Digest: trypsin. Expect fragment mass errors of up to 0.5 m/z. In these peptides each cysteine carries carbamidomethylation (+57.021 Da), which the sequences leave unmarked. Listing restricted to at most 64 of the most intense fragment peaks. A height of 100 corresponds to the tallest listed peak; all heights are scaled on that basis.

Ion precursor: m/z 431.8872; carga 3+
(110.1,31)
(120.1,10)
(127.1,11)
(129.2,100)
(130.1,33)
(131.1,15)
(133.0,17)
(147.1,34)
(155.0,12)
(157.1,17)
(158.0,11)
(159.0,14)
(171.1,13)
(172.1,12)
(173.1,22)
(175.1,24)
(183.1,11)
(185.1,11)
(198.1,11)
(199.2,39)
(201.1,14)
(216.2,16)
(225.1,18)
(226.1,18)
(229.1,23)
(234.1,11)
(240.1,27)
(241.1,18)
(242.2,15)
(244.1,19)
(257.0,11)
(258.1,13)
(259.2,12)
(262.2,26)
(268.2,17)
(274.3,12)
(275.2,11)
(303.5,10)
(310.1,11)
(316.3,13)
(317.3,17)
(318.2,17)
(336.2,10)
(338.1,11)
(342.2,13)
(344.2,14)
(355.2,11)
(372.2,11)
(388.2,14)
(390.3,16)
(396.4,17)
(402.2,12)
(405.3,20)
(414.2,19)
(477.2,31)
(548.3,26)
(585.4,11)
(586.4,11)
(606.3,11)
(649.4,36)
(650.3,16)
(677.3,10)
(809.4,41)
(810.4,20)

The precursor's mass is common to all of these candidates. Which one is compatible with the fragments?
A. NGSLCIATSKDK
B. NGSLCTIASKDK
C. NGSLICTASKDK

C fits best.

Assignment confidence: 99%
Interpreted peaks:
y1-18	129.2
y1	147.1
b2-17	155.0
y2-18	244.1
y2	262.2
a4	344.2
b4-17	355.2
b4 or y3-18	372.2
y3	390.3
y7^2	405.3
y4	477.2
y5	548.3
y6	649.4
y6 iso1	650.3
y7	809.4
y7 iso1	810.4